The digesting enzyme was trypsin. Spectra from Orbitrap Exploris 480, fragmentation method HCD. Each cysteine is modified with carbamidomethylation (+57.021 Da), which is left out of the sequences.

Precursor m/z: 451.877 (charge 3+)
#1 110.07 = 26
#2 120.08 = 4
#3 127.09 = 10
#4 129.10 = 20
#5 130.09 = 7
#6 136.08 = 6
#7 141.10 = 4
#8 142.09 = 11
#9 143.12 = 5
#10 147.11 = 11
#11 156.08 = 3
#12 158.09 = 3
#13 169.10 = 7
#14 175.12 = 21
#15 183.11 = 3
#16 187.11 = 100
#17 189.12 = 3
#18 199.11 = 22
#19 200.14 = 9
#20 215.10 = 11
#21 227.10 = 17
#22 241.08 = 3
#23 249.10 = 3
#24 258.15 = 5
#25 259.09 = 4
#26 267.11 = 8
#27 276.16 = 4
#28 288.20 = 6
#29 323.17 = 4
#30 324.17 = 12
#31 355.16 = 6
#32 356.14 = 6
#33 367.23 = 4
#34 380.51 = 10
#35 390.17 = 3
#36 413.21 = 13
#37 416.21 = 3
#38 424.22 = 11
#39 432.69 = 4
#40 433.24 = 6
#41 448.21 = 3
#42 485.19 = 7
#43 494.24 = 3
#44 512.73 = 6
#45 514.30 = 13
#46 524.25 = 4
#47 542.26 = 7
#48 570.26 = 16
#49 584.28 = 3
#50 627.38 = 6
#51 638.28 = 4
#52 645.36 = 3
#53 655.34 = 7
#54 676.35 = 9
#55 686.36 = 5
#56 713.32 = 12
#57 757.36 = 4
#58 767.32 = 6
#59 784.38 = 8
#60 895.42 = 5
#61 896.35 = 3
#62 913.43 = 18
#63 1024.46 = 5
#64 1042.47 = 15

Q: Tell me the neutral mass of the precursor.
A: 1352.609 Da; that is (m/z − 1.00728) times 3.

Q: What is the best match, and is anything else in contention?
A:
* DVPEEELEHEK (prob. 0.99)

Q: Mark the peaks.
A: y1 (147.11); y2 (276.16); y3 (413.21); y4 (542.26); y5 (655.34); y6 (784.38); y7 (913.43); y8 (1042.47); y9 2+ (570.26); y9 3+ (380.51); b2 (215.10); y1-H2O (129.10); y1-NH3 (130.09); y2-H2O (258.15); y4-H2O (524.25); y7-H2O (895.42); y7-H2O 2+ (448.21); y8-H2O (1024.46); y8-H2O 2+ (512.73); a2 (187.11); internal PE-CO (199.11); internal PE (227.10); internal EE-H2O (241.08); internal EH-H2O (249.10); internal EE (259.09); internal EH (267.11); internal PEE (356.14); internal PEEE (485.19); imm. H (110.07)